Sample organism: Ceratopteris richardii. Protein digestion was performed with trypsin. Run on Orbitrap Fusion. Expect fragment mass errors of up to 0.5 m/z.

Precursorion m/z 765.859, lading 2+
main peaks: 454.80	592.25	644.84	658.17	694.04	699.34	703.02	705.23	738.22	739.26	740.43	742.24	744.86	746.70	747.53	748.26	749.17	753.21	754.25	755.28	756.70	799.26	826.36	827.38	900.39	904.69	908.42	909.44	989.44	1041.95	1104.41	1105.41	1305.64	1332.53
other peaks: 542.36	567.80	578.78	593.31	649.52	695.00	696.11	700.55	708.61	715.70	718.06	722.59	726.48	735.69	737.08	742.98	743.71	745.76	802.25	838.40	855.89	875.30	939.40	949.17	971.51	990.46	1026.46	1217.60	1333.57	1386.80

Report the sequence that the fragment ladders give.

The precursor has m/z 765.859 and charge 2+, which gives a neutral mass of 1529.703 Da.

y ladder, starting at 19.018 for water plus a proton, read from the C-terminus:
y(n) 592.25: +573.23 = a gap, left open
y(n) 739.26: +147.01 = F
y(n) 826.36: +87.10 = S
y(n) 989.44: +163.08 = Y
y(n) 1104.41: +114.97 = D
y(n) 1217.60: +113.19 = L/I
y(n) 1332.53: +114.93 = D
Between the last y ion and the whole peptide (MH+): 198.18 = perhaps P + T, or V + V (order unknown)

Reading from the N-terminal end, the b series starts at a proton (1.007):
b(n) 542.36: +541.35 = a gap, left open
b(n) 705.23: +162.87 = Y
b(n) 939.40: +234.17 = perhaps A + Y, or F + S, or H + P, or M(+15.99) + S (order unknown)
b(n) 1026.46: +87.06 = S
Mass difference, last b ion to MH+ minus H2O: 486.24 = a gap, left open

Sequence with mass gaps: [198.18]DLDYSFS[486.24]. Any L could be I.

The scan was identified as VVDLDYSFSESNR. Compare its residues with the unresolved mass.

198.18: VV, 198.137 by calculation
486.24: ESNR, 486.219 by calculation
Its calculated mass is 1529.700 Da, and the precursor gives 1529.703.

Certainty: 99%
Fragment annotation: 592.25 (y5), 739.26 (y6), 826.36 (y7), 989.44 (y8), 1104.41 (y9), 1217.60 (y10), 1332.53 (y11), 542.36 (b5), 705.23 (b6), 939.40 (b8), 1026.46 (b9), 756.70 (p-H2O++), 593.31 (y5 M+1), 740.43 (y6 M+1), 827.38 (y7 M+1), 990.46 (y8 M+1), 1105.41 (y9 M+1), 1333.57 (y11 M+1)